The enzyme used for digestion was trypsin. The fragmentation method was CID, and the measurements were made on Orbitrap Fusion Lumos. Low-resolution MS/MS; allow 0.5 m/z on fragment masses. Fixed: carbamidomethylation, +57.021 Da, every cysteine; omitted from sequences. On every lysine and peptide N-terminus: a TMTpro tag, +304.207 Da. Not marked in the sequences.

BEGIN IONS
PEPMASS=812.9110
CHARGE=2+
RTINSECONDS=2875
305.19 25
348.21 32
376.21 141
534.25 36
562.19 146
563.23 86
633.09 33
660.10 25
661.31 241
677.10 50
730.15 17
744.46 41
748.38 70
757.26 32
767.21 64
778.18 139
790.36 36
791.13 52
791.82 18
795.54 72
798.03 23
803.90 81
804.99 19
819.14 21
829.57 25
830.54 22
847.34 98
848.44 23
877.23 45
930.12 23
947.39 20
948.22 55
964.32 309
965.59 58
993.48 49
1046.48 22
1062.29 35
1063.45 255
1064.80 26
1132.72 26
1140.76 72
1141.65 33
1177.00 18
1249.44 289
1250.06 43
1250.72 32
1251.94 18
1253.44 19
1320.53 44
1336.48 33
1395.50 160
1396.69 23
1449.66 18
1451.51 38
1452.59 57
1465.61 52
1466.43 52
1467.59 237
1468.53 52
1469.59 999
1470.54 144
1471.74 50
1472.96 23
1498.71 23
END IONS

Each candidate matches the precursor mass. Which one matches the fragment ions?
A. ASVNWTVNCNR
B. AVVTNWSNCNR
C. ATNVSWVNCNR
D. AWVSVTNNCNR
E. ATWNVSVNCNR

D, which is AWVSVTNNCNR.

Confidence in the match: 0.99
Matched peaks:
348.21: a1
376.21: b1
534.25: a2
562.19: b2
660.10: y5-17
661.31: b3
677.10: y5
748.38: b4
778.18: y6
803.90: parent-18^2+
829.57: b5-18
847.34: b5
848.44: b5 iso1
877.23: y7
947.39: y8-17
964.32: y8
1046.48: y9-17
1063.45: y9
1249.44: y10
1336.48: b9